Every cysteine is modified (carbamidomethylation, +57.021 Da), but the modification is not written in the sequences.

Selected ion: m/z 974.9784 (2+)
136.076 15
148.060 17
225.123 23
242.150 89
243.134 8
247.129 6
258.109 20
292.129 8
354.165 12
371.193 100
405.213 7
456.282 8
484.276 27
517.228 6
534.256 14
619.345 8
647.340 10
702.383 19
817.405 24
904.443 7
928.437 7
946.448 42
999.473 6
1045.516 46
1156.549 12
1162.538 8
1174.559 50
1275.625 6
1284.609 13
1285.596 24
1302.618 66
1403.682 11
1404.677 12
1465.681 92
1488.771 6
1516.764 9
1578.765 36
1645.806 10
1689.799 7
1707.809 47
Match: LQELYQEVEDRIEGVE [almost certain, 99%]
Calculated mass: 1947.9426 Da | Share of listed intensity explained: 97% | Bond coverage: 14 of 15 | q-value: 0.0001 | Species: Synechocystis sp. | Precursor neutral mass: 1947.942 Da | Order not shown by the fragments: L1-Q2
Peak labels:
m/z 136.076: imm(Y)
m/z 148.060: y1
m/z 225.123: b2-NH3
m/z 242.150: b2
m/z 243.134: internal EL
m/z 247.129: y2
m/z 258.109: internal QE
m/z 292.129: internal YQ
m/z 354.165: b3-NH3
m/z 371.193: b3
m/z 405.213: internal LYQ
m/z 456.282: a4
m/z 484.276: b4
m/z 534.256: internal QELY
m/z 619.345: a5
m/z 647.340: b5
m/z 702.383: y6
m/z 817.405: y7
m/z 904.443: b7
m/z 928.437: y8-H2O
m/z 946.448: y8
m/z 1045.516: y9
m/z 1156.549: y10-H2O
m/z 1174.559: y10
m/z 1284.609: y11-H2O
m/z 1285.596: y11-NH3
m/z 1302.618: y11
m/z 1403.682: b11
m/z 1404.677: b11 M+1
m/z 1465.681: y12
m/z 1488.771: a12
m/z 1516.764: b12
m/z 1578.765: y13
m/z 1645.806: b13
m/z 1689.799: y14-H2O
m/z 1707.809: y14

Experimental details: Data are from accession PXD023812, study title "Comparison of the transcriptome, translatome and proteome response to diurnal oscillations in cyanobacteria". Organism(s): Synechocystis sp. PCC 6803 substr. GT-I. The sample: strain: PCC 6803 substrain GT-I; material: cells; medium: BG-11; setting: turbidostat photobioreactor, artificial day-night light regime, 7% CO2. Proteolysis was carried out with trypsin. MS/MS on Q Exactive HF, fragmentation by HCD.